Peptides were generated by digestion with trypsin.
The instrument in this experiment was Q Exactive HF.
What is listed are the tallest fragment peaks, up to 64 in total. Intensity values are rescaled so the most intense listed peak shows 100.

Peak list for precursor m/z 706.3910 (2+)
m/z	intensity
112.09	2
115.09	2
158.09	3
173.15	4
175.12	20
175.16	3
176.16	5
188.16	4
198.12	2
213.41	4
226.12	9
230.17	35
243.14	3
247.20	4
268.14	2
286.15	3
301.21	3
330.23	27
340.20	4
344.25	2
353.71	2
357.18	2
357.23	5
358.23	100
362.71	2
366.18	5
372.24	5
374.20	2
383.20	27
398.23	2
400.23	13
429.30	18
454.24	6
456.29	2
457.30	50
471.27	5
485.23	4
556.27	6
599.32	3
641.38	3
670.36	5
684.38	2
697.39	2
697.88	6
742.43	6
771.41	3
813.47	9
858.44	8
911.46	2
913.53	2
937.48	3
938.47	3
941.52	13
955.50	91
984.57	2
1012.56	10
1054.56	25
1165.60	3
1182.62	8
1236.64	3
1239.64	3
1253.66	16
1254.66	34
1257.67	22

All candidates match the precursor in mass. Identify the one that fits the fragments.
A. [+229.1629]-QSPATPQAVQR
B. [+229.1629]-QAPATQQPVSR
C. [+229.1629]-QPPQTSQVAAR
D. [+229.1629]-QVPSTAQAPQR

It is D, [+229.1629]-QVPSTAQAPQR. Counting the matched b and y ions gives 4 for A, 3 for B, 3 for C and 16 for D.

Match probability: 0.99
Annotated peaks:
y1+ +R 175.12
y3+ +PQ 400.23
y4+ +A 471.27
y5+ +Q 599.32
y6+ +A 670.36
y7+ +T 771.41
y8+ +S 858.44
y9+ +P 955.50
y10+ +V 1054.56
b1+ +[+229.1629]-Q 358.23
b2+ +V 457.30
b4+ +PS 641.38
b5+ +T 742.43
b6+ +A 813.47
b7+ +Q 941.52
b8+ +A 1012.56
y1-NH3+ 158.09
y2-NH3+ 286.15
y3-NH3+ 383.20
y4-NH3+ 454.24
y9-H2O+ 937.48
y9-NH3+ 938.47
a1+ 330.23
a2+ 429.30
a7+ 913.53
a8+ 984.57
precursor-H2O++ 697.39
precursor-NH3++ 697.88
internal-PQ-CO 198.12
internal-PQ 226.12
internal-PSTA 357.18
internal-PSTAQ 485.23
internal-PSTAQA 556.27
imm R-NH3 112.09
tag ion 230.17